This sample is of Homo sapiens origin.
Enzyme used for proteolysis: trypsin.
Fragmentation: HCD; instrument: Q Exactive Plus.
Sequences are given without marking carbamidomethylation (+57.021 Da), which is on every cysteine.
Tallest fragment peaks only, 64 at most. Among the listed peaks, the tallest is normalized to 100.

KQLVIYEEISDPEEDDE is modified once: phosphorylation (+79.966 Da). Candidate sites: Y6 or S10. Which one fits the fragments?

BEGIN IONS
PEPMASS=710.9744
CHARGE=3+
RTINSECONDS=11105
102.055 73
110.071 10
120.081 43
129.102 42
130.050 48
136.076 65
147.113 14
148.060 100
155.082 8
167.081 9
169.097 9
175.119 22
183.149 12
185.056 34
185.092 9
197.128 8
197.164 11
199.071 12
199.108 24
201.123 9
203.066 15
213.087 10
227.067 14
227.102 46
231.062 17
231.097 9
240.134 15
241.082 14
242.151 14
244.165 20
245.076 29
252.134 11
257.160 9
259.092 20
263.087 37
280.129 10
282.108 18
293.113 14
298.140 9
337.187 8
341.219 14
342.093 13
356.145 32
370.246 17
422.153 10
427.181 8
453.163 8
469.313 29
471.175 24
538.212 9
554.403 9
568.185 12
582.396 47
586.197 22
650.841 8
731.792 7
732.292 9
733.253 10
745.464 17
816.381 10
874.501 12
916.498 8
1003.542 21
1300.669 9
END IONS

Result: site S10, KQLVIYEEIS[Phospho]DPEEDDE. Ion(s) b6 at 745.464, b7 at 874.501 and b8 at 1003.542: match for S10, no match for Y6.

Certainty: 99%
Annotation: [(148.06, "y1"), (263.09, "y2"), (733.25, "y6"), (257.16, "b2"), (370.25, "b3"), (469.31, "b4"), (582.40, "b5"), (745.46, "b6"), (874.50, "b7"), (1003.54, "b8"), (130.05, "y1-18"), (245.08, "y2-18"), (240.13, "b2-17"), (120.08, "b2-18^2"), (1300.67, "b11-98"), (650.84, "b11-98^2"), (554.40, "a5"), (185.09, "int DP-28"), (199.11, "int PE-28"), (203.07, "int DD-28"), (213.09, "int DP"), (227.10, "int PE"), (231.06, "int DD"), (231.10, "int EE-28"), (241.08, "int EE-18"), (242.15, "int QL"), (259.09, "int EE"), (293.11, "int YE"), (341.22, "int QLV"), (356.15, "int PEE"), (422.15, "int YEE"), (471.18, "int DPEE"), (586.20, "int PEEDD"), (102.06, "imm. E"), (136.08, "imm. Y")]